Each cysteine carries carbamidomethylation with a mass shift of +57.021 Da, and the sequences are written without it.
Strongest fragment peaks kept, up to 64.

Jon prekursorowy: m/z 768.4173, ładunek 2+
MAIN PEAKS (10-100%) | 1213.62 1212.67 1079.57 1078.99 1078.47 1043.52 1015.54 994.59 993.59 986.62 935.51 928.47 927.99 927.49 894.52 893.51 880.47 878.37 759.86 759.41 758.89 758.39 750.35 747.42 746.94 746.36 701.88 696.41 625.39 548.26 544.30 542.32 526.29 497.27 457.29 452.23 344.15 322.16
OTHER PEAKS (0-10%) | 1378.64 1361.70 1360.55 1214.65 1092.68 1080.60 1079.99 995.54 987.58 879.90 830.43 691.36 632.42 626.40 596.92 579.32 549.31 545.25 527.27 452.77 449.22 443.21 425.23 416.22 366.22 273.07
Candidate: (carb)-TGAAISVPVGHGTLGR
How sure: 35%
Measured neutral mass: 1534.820 Da
Fragment matches: b3 273.07, b4 344.15, b5 457.29, b6-H2O 526.29, b6 544.30, y12(2+) 596.92, b7-H2O 625.39, b7-H2O+i 626.40, y13(2+) 632.42, y15(2+) 696.41, parent-H2O(2+) 759.41, b10-H2O 878.37, y9 893.51, y9+i 894.52, b11-H2O 1015.54, y11 1079.57, b15 1361.70

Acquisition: Sample organism: Acidithiobacillus caldus. Protein cleavage by trypsin. Acquired on LTQ Orbitrap Elite. Fragment tolerance: 0.5 m/z.